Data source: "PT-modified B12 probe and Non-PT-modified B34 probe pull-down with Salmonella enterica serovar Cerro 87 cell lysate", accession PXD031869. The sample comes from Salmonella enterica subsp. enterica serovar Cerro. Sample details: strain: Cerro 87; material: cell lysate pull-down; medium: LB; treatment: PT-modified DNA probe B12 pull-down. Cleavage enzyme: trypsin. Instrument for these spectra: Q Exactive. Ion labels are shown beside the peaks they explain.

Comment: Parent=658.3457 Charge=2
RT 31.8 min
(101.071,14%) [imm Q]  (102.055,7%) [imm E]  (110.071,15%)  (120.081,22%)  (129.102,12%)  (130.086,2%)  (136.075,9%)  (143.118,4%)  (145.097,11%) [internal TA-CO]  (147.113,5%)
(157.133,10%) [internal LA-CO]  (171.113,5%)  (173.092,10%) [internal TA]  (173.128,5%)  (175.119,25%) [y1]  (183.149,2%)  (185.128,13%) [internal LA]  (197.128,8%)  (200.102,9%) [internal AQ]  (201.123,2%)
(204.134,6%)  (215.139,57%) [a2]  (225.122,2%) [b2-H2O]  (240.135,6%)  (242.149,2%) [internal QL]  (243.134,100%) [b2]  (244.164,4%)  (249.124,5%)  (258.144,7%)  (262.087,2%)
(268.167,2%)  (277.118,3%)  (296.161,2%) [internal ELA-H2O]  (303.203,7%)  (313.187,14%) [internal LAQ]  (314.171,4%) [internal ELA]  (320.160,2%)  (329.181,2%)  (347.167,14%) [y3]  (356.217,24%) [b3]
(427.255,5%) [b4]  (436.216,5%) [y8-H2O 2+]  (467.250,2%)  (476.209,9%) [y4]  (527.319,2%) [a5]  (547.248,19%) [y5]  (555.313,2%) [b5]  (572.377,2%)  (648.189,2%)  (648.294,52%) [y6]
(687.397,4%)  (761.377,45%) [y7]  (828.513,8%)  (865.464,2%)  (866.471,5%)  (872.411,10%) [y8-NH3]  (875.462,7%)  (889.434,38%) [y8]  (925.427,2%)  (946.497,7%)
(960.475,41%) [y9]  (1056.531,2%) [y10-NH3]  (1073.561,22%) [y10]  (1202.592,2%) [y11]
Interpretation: LELAQLTAEGDR
Chance of being right: 0.99
Theoretical neutral mass: 1314.6779 Da | Share of listed intensity explained: 76% | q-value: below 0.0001 | Neutral mass: 1314.677 Da